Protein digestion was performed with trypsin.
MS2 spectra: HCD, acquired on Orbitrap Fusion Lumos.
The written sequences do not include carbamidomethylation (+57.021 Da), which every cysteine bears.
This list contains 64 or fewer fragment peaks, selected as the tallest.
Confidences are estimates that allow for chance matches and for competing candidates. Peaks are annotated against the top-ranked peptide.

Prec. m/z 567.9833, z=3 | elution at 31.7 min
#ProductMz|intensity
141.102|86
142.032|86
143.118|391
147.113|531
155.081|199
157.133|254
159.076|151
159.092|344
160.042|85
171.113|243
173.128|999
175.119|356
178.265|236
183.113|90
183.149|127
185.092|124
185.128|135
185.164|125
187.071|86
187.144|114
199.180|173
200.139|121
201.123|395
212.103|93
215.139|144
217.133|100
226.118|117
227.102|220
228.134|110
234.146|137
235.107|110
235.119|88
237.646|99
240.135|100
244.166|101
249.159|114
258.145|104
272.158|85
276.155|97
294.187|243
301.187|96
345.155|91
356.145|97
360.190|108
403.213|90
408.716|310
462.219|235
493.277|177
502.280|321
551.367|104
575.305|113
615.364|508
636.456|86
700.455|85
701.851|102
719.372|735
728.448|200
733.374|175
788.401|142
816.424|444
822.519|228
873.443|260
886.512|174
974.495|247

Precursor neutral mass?
First m/z − 1.00728, then × 3: 1700.928 Da.

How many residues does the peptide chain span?
Residues: 15.

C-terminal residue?
Residue: lysine (K).

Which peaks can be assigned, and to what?
719.372 → y6
147.113 → y1
615.364 → b5
816.424 → y7
502.280 → b4
408.716 → y7++
873.443 → y8
974.495 → y9
822.519 → b8-CH4SO
728.448 → b6
493.277 → y4
886.512 → b8
360.190 → y6++
551.367 → b5-CH4SO
403.213 → b3
700.455 → a6
272.158 → int. ITG

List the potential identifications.
VRM(+15.99)VIITGPPEAQFK
Conf.: secure
Other possibilities: none in contention